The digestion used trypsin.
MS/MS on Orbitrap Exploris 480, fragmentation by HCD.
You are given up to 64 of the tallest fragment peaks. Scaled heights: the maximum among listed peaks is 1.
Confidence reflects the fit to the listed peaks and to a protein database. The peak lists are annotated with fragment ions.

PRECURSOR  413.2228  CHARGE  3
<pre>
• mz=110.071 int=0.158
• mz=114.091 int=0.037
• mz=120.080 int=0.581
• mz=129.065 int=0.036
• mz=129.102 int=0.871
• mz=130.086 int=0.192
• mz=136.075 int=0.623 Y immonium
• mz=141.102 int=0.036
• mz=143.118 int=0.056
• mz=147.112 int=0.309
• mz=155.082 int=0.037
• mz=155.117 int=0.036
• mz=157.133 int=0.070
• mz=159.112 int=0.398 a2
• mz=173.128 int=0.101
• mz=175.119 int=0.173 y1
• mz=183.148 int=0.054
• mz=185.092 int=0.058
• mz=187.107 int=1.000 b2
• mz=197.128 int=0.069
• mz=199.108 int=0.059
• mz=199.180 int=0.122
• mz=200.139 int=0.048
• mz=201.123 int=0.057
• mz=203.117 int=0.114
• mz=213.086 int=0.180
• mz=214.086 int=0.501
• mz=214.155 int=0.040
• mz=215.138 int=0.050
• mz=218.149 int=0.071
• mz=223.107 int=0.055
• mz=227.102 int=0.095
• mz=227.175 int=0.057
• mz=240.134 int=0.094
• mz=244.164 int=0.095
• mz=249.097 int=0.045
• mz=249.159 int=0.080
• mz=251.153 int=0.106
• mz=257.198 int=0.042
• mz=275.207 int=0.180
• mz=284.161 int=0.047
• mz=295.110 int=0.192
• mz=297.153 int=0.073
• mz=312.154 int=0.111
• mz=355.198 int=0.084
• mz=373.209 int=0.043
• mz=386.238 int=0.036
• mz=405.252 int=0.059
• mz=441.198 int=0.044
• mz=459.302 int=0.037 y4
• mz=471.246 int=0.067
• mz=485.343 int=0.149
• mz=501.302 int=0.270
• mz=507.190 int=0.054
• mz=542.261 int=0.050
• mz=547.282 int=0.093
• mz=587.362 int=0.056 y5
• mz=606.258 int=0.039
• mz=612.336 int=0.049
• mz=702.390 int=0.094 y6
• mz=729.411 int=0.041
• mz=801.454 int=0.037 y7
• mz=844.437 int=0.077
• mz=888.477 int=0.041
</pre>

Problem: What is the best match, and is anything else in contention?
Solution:
1. SVYSVDQGVKR (99%)

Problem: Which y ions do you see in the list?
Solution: y1, y4, y5, y6 and y7.

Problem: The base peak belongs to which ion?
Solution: Peak m/z 187.107 -> b2: the first 2 residues (SV), charge 1+.

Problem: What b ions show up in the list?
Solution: b2.